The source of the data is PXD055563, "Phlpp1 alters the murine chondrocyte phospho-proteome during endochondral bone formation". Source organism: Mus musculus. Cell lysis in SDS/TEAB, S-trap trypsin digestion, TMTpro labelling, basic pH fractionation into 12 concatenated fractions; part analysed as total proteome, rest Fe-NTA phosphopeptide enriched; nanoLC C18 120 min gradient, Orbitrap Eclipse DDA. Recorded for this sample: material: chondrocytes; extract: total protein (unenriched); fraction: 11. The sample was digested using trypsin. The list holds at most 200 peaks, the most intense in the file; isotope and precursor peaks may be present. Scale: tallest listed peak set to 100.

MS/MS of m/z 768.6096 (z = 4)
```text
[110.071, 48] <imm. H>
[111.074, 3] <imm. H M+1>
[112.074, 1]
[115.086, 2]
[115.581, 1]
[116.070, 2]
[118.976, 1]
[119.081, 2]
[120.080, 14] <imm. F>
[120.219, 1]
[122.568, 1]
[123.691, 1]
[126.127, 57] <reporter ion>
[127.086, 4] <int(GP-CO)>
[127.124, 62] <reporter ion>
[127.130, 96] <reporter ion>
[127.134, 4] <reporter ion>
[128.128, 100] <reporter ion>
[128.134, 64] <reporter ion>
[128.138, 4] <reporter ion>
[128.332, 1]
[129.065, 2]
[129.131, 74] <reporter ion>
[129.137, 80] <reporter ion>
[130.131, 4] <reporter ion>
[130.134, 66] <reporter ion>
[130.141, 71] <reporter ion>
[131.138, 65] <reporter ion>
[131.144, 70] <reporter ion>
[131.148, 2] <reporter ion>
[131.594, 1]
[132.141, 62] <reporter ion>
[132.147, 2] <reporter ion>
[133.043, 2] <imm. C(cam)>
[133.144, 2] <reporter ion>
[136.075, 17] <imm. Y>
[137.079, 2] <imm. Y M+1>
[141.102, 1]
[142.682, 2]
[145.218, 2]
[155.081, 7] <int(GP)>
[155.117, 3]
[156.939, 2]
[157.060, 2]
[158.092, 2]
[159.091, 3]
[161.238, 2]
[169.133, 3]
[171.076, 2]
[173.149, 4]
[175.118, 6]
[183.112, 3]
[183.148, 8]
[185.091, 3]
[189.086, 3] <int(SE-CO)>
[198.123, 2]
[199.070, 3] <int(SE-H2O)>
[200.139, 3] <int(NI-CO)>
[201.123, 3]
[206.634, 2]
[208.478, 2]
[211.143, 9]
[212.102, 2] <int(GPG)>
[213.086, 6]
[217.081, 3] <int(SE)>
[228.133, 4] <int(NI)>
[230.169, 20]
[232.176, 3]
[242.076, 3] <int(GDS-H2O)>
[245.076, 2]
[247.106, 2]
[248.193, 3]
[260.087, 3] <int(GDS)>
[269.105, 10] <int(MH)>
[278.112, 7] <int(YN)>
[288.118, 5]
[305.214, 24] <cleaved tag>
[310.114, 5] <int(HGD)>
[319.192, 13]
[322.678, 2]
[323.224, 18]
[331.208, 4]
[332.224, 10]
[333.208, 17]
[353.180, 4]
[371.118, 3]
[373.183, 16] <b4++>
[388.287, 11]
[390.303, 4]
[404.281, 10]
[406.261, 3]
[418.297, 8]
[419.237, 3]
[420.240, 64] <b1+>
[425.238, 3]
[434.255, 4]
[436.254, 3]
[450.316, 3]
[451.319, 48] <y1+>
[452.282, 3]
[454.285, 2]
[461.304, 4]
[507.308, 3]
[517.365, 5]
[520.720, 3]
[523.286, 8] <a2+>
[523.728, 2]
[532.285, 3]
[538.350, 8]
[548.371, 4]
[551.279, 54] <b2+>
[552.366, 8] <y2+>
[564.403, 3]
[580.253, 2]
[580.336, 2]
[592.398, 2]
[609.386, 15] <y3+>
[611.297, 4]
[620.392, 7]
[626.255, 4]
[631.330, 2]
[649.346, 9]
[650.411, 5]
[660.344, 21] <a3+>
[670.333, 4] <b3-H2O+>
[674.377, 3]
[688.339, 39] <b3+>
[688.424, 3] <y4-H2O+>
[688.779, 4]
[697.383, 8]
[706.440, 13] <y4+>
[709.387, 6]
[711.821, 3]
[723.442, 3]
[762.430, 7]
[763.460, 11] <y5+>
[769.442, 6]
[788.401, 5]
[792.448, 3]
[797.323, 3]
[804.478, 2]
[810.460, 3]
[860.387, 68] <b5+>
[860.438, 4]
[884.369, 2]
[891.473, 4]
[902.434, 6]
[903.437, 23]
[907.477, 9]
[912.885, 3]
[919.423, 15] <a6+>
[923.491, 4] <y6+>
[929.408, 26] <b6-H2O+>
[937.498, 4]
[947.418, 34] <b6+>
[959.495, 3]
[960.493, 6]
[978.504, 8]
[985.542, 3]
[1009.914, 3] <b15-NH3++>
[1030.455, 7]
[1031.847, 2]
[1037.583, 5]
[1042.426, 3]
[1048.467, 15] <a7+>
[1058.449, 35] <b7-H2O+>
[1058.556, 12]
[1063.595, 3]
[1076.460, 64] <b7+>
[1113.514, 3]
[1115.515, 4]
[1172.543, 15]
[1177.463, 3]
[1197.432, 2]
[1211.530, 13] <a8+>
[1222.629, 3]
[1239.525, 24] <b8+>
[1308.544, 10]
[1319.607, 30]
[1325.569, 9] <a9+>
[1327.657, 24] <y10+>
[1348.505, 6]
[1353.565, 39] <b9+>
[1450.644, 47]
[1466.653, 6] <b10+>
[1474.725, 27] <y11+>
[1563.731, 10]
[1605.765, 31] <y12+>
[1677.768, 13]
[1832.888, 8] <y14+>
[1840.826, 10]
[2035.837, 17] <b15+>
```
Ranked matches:
1. [+304.2071]-DMHGDSEYNIMFGPDIC[+57.0215]GPGTK[+304.2071], carrying a sodium ion in place of a proton (+21.982 Da) at an undetermined site | 0.90
From protein: Calreticulin (Calr, P14211) | Location: 121-142 | Species: Mus musculus